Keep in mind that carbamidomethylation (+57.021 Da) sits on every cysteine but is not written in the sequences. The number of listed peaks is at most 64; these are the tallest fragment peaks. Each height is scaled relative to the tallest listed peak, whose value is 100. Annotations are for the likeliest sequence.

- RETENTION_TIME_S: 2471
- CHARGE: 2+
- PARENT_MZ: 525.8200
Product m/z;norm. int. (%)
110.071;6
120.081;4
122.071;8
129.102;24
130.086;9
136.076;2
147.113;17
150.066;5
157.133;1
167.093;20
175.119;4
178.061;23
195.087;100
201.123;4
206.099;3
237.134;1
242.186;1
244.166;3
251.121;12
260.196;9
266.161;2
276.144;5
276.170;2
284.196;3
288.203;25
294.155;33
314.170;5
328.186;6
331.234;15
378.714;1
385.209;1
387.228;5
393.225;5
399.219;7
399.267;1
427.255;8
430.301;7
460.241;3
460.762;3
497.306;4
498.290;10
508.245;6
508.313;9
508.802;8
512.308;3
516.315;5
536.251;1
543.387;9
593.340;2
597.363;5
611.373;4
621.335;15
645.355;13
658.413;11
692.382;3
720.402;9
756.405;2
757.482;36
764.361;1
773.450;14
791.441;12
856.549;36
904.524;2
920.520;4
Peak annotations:
mz,ion
147.113,y1
260.196,y2
331.234,y3
430.301,y4
543.387,y5
658.413,y6
757.482,y7
856.549,y8
497.306,y9++
195.087,b2
294.155,b3
393.225,b4
621.335,b6
720.402,b7
791.441,b8
904.524,b9
129.102,y1-H2O
130.086,y1-NH3
242.186,y2-H2O
276.144,b3-H2O
167.093,a2
266.161,a3
593.340,a6
237.134,int(HV)
284.196,int(IVA)
314.170,int(VVD)
328.186,int(VDI)
427.255,int(VVDI)
110.071,imm H
Possible peptides:
1. GHVVDIVALK | high
PTMs: none
Precursor mass error: +2.0 ppm
Matched intensity: 67%
Cleavages seen: 9 of 9
Measured neutral mass: 1049.625 Da
Residues whose order the peaks leave open: none

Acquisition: Organism of origin: Homo sapiens. The peptide ions were fragmented by HCD.